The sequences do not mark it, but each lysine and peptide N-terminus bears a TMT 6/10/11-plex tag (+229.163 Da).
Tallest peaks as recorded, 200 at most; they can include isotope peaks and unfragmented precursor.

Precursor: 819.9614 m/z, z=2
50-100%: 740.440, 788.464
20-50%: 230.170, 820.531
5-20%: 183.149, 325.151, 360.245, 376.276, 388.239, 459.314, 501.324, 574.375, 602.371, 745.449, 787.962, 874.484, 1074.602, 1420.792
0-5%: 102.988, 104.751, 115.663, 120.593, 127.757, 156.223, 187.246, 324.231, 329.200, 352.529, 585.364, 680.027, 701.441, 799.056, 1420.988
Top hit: GTITVSAQEM(ox)K
Match probability: 99%
PTMs: oxidation on M10
Elemental formula: C64[13C]8H125N15[15N]2O23S
Calculated mass: 1637.9064 Da
Precursor mass error: +1.1 ppm
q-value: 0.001
Observed mass: 1637.908 Da
Order not shown by the fragments: G1-T2, S6-M10
Annotated peaks: whole tag (230.170), a2 (360.245), y1 (376.276), b2 (388.239), y2-CH4SO (459.314), b3 (501.324), a4 (574.375), b4 (602.371), b5 (701.441), prec-CH4SO^2+ (787.962), y6-CH4SO (874.484), y8-CH4SO (1074.602)

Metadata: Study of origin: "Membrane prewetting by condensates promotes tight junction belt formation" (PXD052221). Sample origin: Canis lupus familiaris. Proteolytic enzyme: trypsin. MS used: Orbitrap Fusion Lumos.